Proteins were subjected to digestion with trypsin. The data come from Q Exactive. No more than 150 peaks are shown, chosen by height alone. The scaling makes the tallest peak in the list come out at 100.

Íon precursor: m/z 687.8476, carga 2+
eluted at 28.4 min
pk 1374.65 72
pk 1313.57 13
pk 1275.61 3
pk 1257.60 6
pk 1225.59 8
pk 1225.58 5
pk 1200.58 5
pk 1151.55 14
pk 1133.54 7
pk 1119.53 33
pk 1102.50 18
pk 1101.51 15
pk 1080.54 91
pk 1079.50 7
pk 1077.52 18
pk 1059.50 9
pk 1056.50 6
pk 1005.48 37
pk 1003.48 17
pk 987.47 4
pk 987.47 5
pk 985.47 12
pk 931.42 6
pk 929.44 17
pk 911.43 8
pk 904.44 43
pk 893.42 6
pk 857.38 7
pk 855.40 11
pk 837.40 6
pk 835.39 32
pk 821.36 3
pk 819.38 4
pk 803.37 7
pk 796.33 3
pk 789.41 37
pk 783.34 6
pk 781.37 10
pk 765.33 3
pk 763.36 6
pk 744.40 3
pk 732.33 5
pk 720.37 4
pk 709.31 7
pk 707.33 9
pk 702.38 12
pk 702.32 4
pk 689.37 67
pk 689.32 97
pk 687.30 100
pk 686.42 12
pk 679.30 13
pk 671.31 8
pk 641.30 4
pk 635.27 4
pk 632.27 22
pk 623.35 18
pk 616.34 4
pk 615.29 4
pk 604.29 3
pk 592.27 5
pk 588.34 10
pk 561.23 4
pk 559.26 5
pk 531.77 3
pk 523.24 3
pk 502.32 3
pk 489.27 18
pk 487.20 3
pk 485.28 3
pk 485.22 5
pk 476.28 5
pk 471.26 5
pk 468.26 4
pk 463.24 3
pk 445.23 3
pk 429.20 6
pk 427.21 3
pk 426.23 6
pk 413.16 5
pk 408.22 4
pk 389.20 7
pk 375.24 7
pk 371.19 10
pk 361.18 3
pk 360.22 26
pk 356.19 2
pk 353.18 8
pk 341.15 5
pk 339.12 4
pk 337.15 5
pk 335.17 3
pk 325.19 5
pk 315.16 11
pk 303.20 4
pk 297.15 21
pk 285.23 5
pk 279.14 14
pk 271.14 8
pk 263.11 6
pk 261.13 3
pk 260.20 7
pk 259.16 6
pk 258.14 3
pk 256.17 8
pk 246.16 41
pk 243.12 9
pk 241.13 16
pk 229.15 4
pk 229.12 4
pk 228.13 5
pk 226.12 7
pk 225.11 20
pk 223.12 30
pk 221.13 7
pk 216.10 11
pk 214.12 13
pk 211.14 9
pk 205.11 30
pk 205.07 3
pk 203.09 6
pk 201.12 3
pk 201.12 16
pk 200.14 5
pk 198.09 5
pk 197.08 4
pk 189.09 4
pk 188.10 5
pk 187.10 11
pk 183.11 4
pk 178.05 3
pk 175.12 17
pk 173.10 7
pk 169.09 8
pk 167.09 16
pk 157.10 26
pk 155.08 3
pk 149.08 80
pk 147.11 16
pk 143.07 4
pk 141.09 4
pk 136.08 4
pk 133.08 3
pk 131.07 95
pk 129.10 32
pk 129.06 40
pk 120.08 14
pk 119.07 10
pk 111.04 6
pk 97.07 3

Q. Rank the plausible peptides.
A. VGVNTDSNVEGGVK
How sure: 99%

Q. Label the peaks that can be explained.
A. 129.10 a2, 147.11 y1, 157.10 b2, 214.12 int GGV, 229.15 y2-17, 256.17 b3, 271.14 int GVN, 297.15 int VNT-18, 303.20 y3, 315.16 int VNT, 353.18 b4-17, 360.22 y4, 471.26 b5, 489.27 y5, 588.34 y6, 702.38 y7, 789.41 y8, 904.44 y9, 987.47 y10-18, 1005.48 y10, 1101.51 y11-18, 1102.50 y11-17, 1119.53 y11, 1200.58 y12-18, 1257.60 y13-18, 1275.61 y13

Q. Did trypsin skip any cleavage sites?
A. No site was missed.

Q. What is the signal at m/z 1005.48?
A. The ion at m/z 1005.48 is y10, corresponding to the last 10 residues (TDSNVEGGVK), charge 1+.